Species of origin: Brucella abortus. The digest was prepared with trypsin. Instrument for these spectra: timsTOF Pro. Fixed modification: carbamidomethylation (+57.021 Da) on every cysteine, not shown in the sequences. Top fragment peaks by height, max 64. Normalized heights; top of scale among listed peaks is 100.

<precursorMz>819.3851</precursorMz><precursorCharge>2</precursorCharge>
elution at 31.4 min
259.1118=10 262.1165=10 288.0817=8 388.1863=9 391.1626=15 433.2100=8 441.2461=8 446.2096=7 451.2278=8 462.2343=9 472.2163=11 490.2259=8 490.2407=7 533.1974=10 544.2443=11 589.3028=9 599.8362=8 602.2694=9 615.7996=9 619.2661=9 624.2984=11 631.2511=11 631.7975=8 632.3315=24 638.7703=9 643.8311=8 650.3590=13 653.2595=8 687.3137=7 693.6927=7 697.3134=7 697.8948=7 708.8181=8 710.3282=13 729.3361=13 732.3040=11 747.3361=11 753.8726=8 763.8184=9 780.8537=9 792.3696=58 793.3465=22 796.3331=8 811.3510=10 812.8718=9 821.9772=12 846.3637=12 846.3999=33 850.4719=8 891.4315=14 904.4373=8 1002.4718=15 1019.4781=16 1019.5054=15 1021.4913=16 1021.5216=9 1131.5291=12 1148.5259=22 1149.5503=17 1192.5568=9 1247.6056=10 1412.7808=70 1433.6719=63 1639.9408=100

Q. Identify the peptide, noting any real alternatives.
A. GFGEVEQVCDTQLR (prob. 99%)

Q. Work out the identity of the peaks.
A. 632.3315 (y5) | 792.3696 (y6) | 891.4315 (y7) | 1019.5054 (y8) | 1148.5259 (y9) | 1247.6056 (y10) | 624.2984 (y10++) | 1433.6719 (y12) | 262.1165 (b3) | 391.1626 (b4) | 490.2259 (b5) | 619.2661 (b6) | 747.3361 (b7) | 846.3999 (b8) | 1002.4718 (y8-NH3) | 1131.5291 (y9-NH3) | 615.7996 (y10-NH3++) | 708.8181 (y12-NH3++) | 472.2163 (b5-H2O) | 462.2343 (a5) | 433.2100 (internal-FGEV)

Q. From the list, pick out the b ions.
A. b3, b4, b5, b6, b7 and b8.

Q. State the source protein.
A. UDP-N-acetylenolpyruvoylglucosamine reductase (murB, Q57C80), residues 93 to 106.

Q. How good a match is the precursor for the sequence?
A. The expected m/z is 819.3830, making the error +2.5 ppm.

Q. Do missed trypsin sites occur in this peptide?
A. None.